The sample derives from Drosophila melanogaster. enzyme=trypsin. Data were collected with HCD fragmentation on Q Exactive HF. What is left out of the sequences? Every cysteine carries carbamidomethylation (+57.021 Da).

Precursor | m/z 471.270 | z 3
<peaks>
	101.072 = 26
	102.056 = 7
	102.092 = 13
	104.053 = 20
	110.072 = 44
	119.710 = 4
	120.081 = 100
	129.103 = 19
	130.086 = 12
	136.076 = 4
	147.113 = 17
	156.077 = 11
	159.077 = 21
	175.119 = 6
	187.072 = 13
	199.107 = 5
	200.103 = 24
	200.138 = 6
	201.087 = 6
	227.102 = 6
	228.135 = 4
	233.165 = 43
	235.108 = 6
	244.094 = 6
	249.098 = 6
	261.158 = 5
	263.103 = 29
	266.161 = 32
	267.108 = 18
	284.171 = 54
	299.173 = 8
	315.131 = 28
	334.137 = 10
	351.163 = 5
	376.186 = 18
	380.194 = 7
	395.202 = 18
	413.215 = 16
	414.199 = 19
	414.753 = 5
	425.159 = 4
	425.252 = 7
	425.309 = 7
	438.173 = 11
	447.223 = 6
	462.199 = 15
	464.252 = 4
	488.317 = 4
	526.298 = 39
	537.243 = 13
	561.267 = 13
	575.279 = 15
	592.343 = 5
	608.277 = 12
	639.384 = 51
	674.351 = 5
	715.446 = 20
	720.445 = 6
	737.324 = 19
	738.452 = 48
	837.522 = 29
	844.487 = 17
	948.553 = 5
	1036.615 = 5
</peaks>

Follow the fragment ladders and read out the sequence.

Precursor m/z = 471.270, charge = 3+, neutral mass = 1410.788 Da.

Here is the y series, read from the C-terminus and starting from water plus a proton (19.018):
y1 147.113: +128.095 = K
y2 284.171: +137.058 = H
y3 413.215: +129.044 = E
y4 526.298: +113.083 = L/I
y5 639.384: +113.086 = L/I
y6 738.452: +99.068 = V
y7 837.522: +99.070 = V
y9 1036.615: +199.093 = a gap that fits A + Q (order open)
Between the last y ion and the whole peptide (MH+): 375.18 = an unread stretch

We read the b series from the N-terminus, starting from a proton (1.007):
b2 261.158: +260.151 = a gap that fits F + L/I (order open)
b3 376.186: +115.028 = D
b4 447.223: +71.037 = A
b5 575.279: +128.056 = Q
b6 674.351: +99.072 = V

The steps fix (260.151 Da)DAQVVLLEHK, where a mass stands for residues that they leave open. L stands for leucine or isoleucine, which have the same mass.

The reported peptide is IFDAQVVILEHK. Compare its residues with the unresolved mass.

IF weighs 260.152, for the gap of 260.151.
Its calculated mass is 1410.787 Da, and the precursor gives 1410.788.

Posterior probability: 99%
Annotation:
101.072	imm(Q)
102.056	imm(E)
110.072	imm(H)
120.081	imm(F)
129.103	y(1)-18
130.086	y(1)-17
147.113	y(1)
159.077	int(DA-28)
187.072	int(DA)
200.103	int(AQ)
200.138	int(QV-28)
228.135	int(QV)
233.165	a(2)
235.108	int(FD-28)
249.098	int(EH-18)
261.158	b(2)
263.103	int(FD)
266.161	y(2)-18
267.108	int(EH)
284.171	y(2)
299.173	int(AQV)
315.131	int(DAQ)
334.137	int(FDA)
376.186	b(3)
380.194	int(LEH)
395.202	y(3)-18
413.215	y(3)
414.199	int(DAQV)
425.309	int(VVIL)
447.223	b(4)
462.199	int(FDAQ)
526.298	y(4)
575.279	b(5)
639.384	y(5)
674.351	b(6)
720.445	y(6)-18
738.452	y(6)
837.522	y(7)
948.553	y(8)-17
1036.615	y(9)